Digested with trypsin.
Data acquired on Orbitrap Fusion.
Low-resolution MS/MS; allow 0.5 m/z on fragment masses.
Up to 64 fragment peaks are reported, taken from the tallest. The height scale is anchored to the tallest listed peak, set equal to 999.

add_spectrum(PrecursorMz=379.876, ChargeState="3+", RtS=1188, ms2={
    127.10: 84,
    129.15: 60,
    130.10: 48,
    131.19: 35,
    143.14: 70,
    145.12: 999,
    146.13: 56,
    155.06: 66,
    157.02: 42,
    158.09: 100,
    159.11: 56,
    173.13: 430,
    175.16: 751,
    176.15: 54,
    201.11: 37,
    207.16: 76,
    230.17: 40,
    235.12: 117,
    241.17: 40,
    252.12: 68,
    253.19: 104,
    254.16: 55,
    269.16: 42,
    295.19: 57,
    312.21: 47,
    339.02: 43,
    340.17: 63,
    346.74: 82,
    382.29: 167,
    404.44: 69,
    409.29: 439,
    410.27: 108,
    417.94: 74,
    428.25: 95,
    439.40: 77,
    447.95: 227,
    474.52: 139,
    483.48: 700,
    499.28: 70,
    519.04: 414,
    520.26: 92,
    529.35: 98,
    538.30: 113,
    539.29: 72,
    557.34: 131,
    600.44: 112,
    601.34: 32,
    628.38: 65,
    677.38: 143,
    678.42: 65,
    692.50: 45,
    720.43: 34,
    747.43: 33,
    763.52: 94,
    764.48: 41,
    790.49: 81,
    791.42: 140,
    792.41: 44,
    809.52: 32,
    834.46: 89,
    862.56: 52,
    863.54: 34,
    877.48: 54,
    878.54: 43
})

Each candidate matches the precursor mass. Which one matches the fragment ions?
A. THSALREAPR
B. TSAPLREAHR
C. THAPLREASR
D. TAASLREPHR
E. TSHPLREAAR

Candidate D. Number of matched b and y ions: 3 for A, 6 for B, 5 for C, 12 for D and 5 for E.

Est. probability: 99%
Peak assignments: a2 145.12; y1 175.16; y8++ 483.48; y3 409.29; b2 173.13; y9++ 519.04; y7++ 447.95; y5-NH3 677.38; y8-H2O++ 474.52; y4 538.30; b6 600.44; y3 isotope 410.27; y1-NH3 158.09; y6-NH3 790.49; y6++ 404.44; y5-NH3 isotope 678.42; y2-NH3 295.19; y7-NH3 877.48; y2 312.21; b6 isotope 601.34